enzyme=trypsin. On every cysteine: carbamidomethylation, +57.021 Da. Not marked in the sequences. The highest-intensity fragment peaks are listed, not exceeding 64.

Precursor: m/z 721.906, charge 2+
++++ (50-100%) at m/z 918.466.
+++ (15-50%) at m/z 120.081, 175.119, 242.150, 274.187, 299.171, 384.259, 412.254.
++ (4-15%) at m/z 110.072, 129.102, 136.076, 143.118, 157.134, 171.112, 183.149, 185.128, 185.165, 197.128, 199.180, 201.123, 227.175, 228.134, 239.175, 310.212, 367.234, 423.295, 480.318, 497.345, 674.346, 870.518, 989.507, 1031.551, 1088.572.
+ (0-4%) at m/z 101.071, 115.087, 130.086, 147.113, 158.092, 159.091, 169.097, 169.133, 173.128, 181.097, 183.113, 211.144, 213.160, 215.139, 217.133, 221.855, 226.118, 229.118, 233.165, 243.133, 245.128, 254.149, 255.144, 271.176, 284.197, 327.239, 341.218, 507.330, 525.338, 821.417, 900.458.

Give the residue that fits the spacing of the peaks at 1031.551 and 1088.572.
The interval measures 57.021 and matches glycine (G), residue mass 57.021.

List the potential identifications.
* LGALGLPFPSTDVR (0.99)

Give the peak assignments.
120.081 (Imm-F) | 143.118 (a2) | 157.134 (internal-AL-CO) | 158.092 (y1-NH3) | 171.112 (b2) | 175.119 (y1) | 183.149 (internal-LP-CO) | 185.128 (internal-AL) | 211.144 (internal-LP) | 217.133 (internal-PF-CO) | 242.150 (b3) | 245.128 (internal-PF) | 274.187 (y2) | 284.197 (internal-LGL) | 299.171 (internal-GALG) | 384.259 (a5) | 412.254 (b5) | 497.345 (a6) | 507.330 (b6-H2O) | 525.338 (b6) | 674.346 (y6) | 821.417 (y7) | 900.458 (y8-H2O) | 918.466 (y8) | 1031.551 (y9) | 1088.572 (y10)

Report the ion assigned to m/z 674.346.
The ion at m/z 674.346 is y6, corresponding to the last 6 residues (PSTDVR), charge 1+.

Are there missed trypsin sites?
It has none.

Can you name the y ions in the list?
y1, y2, y6, y7, y8, y9 and y10.